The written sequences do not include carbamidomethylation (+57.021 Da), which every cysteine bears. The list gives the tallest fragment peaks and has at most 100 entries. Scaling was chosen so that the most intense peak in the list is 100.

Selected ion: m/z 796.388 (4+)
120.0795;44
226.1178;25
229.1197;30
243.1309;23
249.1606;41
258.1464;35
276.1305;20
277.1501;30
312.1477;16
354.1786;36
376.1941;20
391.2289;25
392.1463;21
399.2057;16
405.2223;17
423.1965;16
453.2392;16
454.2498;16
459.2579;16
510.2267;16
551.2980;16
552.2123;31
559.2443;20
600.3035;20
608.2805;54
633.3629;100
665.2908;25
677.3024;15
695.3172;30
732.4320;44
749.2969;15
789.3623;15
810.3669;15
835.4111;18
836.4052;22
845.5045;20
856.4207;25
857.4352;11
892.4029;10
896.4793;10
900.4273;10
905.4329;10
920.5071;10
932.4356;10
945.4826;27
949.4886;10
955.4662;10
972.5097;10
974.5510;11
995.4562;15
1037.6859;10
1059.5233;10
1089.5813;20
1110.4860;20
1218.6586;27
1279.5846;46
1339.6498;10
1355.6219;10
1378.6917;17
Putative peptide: IYLCDIGIPQQVFQEVGINYHSPFGCK (0.90)
Elemental formula: C145H216N36O41S2; Monoisotopic mass: 3181.5365 Da; Protein: Enhancer of mRNA-decapping protein 3 (EDC3, Q96F86); Protein positions: 474-500; Taxon: Homo sapiens; Neutral mass: 3181.523 Da; Order taken from the database: I1-Y2, L3-D5, I6-G7, I8-V16, G17-N19, Y20-H21, P23-K27
Marked peaks:
ion	m/z
F immonium	120.0795
a2	249.1606
b2	277.1501
internal PQQ	354.1786
internal YLCD	552.2123
y5	608.2805
b5	665.2908
y6-H2O	677.3024
y6	695.3172
b7	835.4111
y16-H2O(2+)	932.4356
y8	995.4562
y11	1279.5846

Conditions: Source species: Homo sapiens. Recorded for this sample: strain: induced pluripotent stem cell line 606A1, passage 46; material: cell lysate. Proteolytic enzyme: trypsin. For these measurements the instrument was TripleTOF 5600.